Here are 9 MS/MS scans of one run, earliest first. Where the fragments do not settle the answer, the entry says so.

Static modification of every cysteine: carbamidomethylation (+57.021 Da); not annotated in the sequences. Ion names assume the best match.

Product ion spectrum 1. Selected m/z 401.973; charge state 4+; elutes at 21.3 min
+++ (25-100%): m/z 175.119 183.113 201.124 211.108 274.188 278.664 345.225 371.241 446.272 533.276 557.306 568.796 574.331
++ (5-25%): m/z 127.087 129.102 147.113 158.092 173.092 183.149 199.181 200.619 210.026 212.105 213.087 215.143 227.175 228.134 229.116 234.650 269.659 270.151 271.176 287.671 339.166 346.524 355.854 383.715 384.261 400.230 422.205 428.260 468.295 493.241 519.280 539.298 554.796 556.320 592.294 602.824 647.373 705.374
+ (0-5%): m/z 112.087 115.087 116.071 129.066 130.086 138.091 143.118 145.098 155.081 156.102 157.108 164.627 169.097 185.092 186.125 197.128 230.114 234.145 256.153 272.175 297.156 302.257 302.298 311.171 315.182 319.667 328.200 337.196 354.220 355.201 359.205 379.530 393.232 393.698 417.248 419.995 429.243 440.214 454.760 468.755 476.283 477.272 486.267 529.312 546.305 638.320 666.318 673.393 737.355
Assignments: y1 +R (175.119); y2 +V (274.188); y3 +P (371.241); y3 2+ (186.125); y4 +P (468.295); y4 2+ (234.650); y11 2+ (602.824); b3 +RKD (400.230); b3 2+ (200.619); b8 2+ (468.755); b9 2+ +E (533.276); b9 3+ (355.854); b10 2+ +A (568.796); b10 3+ (379.530); y1-H2O (157.108); y1-NH3 (158.092); int(PDRPAE) (666.318); Imm-R-NH3 (112.087)
Possible identities:
#1 RKDPDRPAEAPPVR isolated at M+1 99%
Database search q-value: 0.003
Order not fixed by the main ion series: R1-D3, P4-A8

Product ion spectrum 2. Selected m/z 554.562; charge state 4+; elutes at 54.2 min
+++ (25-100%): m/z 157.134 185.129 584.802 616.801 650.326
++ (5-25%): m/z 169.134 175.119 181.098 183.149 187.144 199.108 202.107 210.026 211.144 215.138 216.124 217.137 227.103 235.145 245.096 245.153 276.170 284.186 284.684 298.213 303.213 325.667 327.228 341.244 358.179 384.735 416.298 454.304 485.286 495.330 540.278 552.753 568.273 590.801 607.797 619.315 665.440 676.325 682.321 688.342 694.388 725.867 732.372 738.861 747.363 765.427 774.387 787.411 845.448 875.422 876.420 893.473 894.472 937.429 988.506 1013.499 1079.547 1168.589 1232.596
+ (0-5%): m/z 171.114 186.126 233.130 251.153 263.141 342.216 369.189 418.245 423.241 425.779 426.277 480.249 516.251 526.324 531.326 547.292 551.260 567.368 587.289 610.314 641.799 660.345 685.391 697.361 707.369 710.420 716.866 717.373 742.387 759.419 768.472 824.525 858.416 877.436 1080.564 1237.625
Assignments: y1 +R (175.119); y3 +KI (416.298); y4 +D (531.326); y5 +Y (694.388); y6 +A (765.427); y7 +E (894.472); y9 +GQ (1079.547); y9 2+ (540.278); y10 2+ +T (590.801); y11 +G (1237.625); y11 2+ (619.315); y13 2+ +GV (697.361); y14 2+ +G (725.867); b2 +GK (186.126); b5 +VPL (495.330); b7 +IG (665.440); y7-NH3 (877.436); y11-H2O 2+ (610.314); y12-NH3 2+ (660.345); y13-H2O 2+ (688.342); y14-H2O 2+ (716.866); y14-H2O 2+ isotope (717.373)
Possible identities:
#1 GKVPLIGVGGVGTGQEAYDKIR isolated at M+1 99%
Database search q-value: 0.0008
Order not fixed by the main ion series: G1-K2, V3-L5, I6-G7, G10-V11, G14-Q15, K20-I21

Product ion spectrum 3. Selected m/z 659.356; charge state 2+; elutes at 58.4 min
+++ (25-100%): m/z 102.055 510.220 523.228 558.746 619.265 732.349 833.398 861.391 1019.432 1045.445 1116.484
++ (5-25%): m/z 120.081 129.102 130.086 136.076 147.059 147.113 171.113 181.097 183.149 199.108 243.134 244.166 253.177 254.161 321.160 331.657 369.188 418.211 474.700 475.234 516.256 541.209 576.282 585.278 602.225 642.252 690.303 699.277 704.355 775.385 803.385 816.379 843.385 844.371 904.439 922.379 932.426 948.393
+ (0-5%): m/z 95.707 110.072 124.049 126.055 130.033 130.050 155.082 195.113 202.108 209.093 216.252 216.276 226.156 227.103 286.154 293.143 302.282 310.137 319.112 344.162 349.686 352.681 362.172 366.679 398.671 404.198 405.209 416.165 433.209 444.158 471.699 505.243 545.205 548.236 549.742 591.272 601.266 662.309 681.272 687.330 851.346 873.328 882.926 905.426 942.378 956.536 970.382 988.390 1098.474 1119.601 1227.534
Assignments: y1 +K (147.113); y2 +P (244.166); y10 (956.536); y11 +Y (1119.601); b2 +PT (199.108); b3 +Y (362.172); b4 +A (433.209); b5 +D (548.236); b9 (904.439); y1-H2O (129.102); y1-NH3 (130.086); y2-H2O (226.156); b2-H2O (181.097); b3-H2O (344.162); a2 (171.113); Imm-Y (136.076)
Possible identities:
#1 PTYADGLVSAVPK 70%

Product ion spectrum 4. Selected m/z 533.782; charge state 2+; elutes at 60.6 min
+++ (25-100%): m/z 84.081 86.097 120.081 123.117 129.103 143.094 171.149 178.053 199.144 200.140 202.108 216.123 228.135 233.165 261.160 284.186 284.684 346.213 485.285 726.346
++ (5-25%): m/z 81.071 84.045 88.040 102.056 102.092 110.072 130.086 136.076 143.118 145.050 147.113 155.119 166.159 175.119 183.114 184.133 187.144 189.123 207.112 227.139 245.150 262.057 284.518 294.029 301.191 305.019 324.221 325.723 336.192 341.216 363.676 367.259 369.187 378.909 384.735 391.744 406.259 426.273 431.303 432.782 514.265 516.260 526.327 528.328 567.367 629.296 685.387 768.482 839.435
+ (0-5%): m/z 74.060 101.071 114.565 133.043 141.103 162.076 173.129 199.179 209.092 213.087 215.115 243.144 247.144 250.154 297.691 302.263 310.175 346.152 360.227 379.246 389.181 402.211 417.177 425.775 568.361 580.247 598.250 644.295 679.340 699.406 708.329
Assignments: y1 +K (147.113); y2 +Y (310.175); y4 +GF (514.265); y5 +N[Deamidated] (629.296); y6 +P (726.346); y6 2+ (363.676); y7 +L (839.435); b2 +NI (228.135); b3 +L (341.216); y1-H2O (129.103); y1-NH3 (130.086); a2 (200.140); int(PN[Deamidated]GF) (417.177); Imm-K-NH3 (84.081); Imm-L/I (86.097); Imm-F (120.081); Imm-Y (136.076)
Possible identities:
#1 NILPN[Deamidated]GFYK 80%

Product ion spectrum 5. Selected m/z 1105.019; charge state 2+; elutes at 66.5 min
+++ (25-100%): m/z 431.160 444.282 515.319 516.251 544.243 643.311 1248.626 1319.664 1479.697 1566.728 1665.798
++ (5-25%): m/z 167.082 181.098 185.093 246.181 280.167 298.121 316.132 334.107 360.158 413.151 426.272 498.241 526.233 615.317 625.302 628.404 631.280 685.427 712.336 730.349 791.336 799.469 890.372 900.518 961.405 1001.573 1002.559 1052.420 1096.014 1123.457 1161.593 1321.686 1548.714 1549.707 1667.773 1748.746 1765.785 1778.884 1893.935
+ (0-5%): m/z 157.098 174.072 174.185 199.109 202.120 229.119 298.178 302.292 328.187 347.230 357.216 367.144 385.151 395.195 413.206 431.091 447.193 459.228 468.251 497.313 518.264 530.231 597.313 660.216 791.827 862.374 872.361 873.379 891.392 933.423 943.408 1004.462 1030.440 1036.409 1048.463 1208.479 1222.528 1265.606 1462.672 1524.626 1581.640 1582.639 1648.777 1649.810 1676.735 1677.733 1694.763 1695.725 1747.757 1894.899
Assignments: y2 +VK (246.181); y3 +T (347.230); y4 +P (444.282); y5 +A (515.319); y6 +L (628.404); y7 +G (685.427); y8 +N (799.469); y9 +T (900.518); y10 +T (1001.573); y11 +C (1161.593); y12 +S (1248.626); y13 +A (1319.664); y14 +C (1479.697); y15 +S (1566.728); y16 +V (1665.798); y17 +L (1778.884); b2 +PS (185.093); b3 +M (316.132); b4 +D (431.160); b5 +L (544.243); b6 +V (643.311); b7 +S (730.349); b8 +C (890.372); b9 +A (961.405); b11 +SC (1208.479); b14 +TTN (1524.626); b15 +G (1581.640); y4-H2O (426.272); y5-H2O (497.313); y14-NH3 (1462.672); y15-H2O (1548.714); y15-NH3 (1549.707); y16-NH3 (1648.777); y19-NH3 2+ (1004.462); b2-H2O (167.082); b3-H2O (298.121); b4-H2O (413.151); b5-H2O (526.233); b6-H2O (625.302); b7-H2O (712.336); b8-H2O (872.361); b9-H2O (943.408); b10-H2O (1030.440); b17-H2O (1747.757); b17-NH3 (1748.746); a2 (157.098); a5 (516.251); a6 (615.317); a9 (933.423); parent-H2O 2+ (1096.014); int(PT-H2O) (181.098); int(PT) (199.109); int(DL) (229.119); int(PTV-H2O) (280.167); int(PTV) (298.178); int(DLV) (328.187); int(SMD) (334.107); int(MDL) (360.158); int(SMDL) (447.193); int(MDLV) (459.228); b15 isotope (1582.639)
Possible identities:
#1 PSMDLVSCASCTTNGLAPTVK 99%
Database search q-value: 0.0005
Order not fixed by the main ion series: P1-S2, V20-K21

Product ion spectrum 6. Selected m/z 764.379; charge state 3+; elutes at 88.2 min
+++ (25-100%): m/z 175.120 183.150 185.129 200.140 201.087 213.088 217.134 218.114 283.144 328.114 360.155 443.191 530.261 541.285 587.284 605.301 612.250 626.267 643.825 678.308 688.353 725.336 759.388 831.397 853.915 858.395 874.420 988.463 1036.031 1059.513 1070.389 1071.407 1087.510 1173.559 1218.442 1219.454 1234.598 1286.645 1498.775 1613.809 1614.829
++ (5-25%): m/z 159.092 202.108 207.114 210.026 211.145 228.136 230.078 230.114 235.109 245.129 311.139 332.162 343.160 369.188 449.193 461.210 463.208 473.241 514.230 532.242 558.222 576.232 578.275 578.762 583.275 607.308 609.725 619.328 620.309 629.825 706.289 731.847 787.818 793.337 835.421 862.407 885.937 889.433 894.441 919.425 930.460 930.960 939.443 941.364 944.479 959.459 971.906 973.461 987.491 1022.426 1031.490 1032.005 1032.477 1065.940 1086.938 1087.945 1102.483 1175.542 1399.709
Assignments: y2 +AQ (218.114); y6 (678.308); y7 +D (793.337); b2 +AY (235.109); b5 +VRD (605.301); b7 +PE (831.397); b8 +L (944.479); b9 +D (1059.513); b9 2+ (530.261); b10 +N (1173.559); b10 2+ (587.284); b11 +L (1286.645); b11 2+ (643.825); b12 +L (1399.709); b13 +V (1498.775); b14 +D (1613.809); y2-NH3 (201.087); y9-H2O (987.491); y9-NH3 (988.463); b10-H2O 2+ (578.275); b10-NH3 2+ (578.762); a2 (207.114); int(DPD) (328.114); int(LDN) (343.160); int(PDF) (360.155); int(RDP) (369.188); int(PDFTA) (532.242)
Possible identities:
#1 AYVRDPELDNLLVDPDFTAQ 99%
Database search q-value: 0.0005
Order not fixed by the main ion series: A1-Y2, V3-D5, P6-E7, P15-T18, A19-Q20

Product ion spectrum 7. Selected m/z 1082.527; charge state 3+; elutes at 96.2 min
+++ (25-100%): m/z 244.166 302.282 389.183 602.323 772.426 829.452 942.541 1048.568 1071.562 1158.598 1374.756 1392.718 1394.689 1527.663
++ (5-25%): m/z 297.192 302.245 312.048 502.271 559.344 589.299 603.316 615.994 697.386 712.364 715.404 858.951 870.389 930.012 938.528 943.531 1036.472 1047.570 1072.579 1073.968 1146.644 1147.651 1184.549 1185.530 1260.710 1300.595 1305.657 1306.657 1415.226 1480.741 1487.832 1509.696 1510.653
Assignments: y5 (602.323); y6 +L (715.404); y7 +G (772.426); y8 +G (829.452); y9 +I (942.541); y10 +E (1071.562); y11 +S (1158.598); y12 +F (1305.657); y13 +S (1392.718); y17 2+ (858.951); b13 (1527.663); y6-H2O (697.386); b13-H2O (1509.696); b13-NH3 (1510.653); y12 isotope (1306.657)
Possible identities:
#1 EVDPTVFHMLNEDPGGISFSEIGGLGEQIR isolated at M+2 90%
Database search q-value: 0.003
Order not fixed by the main ion series: E1-D13, P14-I17, G26-R30

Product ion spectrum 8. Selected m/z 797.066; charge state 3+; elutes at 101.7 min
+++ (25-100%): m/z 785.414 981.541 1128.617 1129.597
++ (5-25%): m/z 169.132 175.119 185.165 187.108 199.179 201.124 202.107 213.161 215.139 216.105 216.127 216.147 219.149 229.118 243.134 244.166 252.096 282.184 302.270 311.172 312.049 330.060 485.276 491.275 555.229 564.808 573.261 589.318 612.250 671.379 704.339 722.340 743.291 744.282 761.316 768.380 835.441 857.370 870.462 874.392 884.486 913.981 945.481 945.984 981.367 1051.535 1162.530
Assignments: y5 (671.379); y6 +N (785.414); y7 +V (884.486); y8 +P (981.541); y8 2+ (491.275); y9 +F (1128.617); y9 2+ (564.808); b2 +LD (229.118); b5 +NTE (573.261); b7 +GM (761.316); b8 +I (874.392); y6-NH3 (768.380); b7-H2O (743.291); b7-NH3 (744.282); b8-NH3 (857.370); a2 (201.124); int(SV) (187.108); int(TL) (215.139); int(IE) (243.134); int(PVN) (311.172)
Possible identities:
#1 LDNTEGMIEASVFPVNYFTLK isolated at M+1 90%
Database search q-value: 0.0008
Order not fixed by the main ion series: L1-D2, N3-E5, G6-M7, E9-V12, Y17-K21

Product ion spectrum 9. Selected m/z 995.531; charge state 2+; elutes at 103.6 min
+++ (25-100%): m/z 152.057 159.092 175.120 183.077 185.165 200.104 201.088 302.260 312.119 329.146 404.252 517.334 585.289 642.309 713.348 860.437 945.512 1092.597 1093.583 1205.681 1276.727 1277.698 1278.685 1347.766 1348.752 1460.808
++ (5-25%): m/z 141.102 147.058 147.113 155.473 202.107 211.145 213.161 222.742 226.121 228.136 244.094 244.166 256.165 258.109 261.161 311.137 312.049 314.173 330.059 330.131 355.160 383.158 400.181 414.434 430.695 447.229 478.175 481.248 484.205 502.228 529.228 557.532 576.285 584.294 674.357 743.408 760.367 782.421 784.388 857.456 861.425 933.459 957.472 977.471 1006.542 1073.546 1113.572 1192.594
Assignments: y1 +K (147.113); y4 +TGV (404.252); y5 +L (517.334); y10 (1092.597); y11 +L (1205.681); y12 +A (1276.727); y13 +A (1347.766); b2 +AQ (200.104); b3 +E (329.146); b4 +A (400.181); b5 +E (529.228); b6 +L (642.309); b7 +A (713.348); b8 +A (784.388); b2-NH3 (183.077); b3-H2O (311.137); b3-NH3 (312.119); b4-NH3 (383.158); int(EA) (201.088); int(LAA) (256.165); int(QE) (258.109); int(LF) (261.161); int(AEL) (314.173); int(EAE) (330.131)
Possible identities:
#1 AQEAELAALFDEALLTGVK isolated at M+1 99%
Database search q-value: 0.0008
Order not fixed by the main ion series: A1-Q2, F10-L14, T16-V18

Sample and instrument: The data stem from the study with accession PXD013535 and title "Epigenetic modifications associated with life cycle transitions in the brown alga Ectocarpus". Source species: Ectocarpus siliculosus. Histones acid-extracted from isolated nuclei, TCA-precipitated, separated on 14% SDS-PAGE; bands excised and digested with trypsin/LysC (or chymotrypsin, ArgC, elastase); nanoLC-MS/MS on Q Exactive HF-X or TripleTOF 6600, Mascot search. Sample conditions: strain: Ec32; material: histones from isolated nuclei; extract: acid-extracted histones, SDS-PAGE gel band, protease digest. enzyme=trypsin. MS2 spectra: HCD, acquired on Q Exactive HF-X.